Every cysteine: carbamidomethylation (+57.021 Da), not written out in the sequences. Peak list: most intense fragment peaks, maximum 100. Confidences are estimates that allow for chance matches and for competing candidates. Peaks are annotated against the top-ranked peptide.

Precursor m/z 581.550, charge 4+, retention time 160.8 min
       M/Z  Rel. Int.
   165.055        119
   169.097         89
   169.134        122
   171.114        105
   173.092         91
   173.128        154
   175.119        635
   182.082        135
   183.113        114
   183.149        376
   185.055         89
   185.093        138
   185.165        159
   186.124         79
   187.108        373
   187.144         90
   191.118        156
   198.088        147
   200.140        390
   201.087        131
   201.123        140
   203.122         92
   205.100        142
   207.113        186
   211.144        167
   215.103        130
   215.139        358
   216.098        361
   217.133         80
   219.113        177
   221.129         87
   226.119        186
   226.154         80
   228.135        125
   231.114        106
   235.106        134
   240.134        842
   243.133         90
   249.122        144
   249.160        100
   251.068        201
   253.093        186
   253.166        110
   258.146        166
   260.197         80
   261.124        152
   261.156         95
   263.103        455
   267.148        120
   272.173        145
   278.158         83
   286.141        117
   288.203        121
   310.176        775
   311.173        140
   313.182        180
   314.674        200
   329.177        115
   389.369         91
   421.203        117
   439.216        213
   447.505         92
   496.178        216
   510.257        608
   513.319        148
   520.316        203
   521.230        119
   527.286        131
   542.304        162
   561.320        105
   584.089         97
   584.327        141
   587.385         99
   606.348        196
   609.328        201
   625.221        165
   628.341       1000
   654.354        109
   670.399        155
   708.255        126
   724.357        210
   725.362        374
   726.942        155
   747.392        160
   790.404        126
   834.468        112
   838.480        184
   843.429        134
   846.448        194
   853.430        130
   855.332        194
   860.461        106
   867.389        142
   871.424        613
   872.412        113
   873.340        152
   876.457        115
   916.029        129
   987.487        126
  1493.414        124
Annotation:
182.082 → y1+
253.166 → b2-NH3+
286.141 → int DVA
310.176 → y2+
314.674 → b5++
421.203 → y3-H2O+
439.216 → y3+
510.257 → y4+
513.319 → b4+
527.286 → b9++
609.328 → y5+
628.341 → b5+
724.357 → y6+
838.480 → b7+
871.424 → y7+
ID: LRKDDPLTNLNTAFDVAEKY, probability 90%
Theoretical neutral mass: 2322.1856 Da
Bond coverage: 11 of 19
Order not fixed by the main ion series: L1-D4, P6-L7, T8-N9, L10-A13

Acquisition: Species of origin: Homo sapiens. Sample conditions: material: colon mucosa biopsy (sigmoid); clinical group: ulcerative colitis (non-inflamed tissue); method: nanoLC C18, Q Exactive Plus, positive DDA, label-free. The spectra were recorded with HCD fragmentation.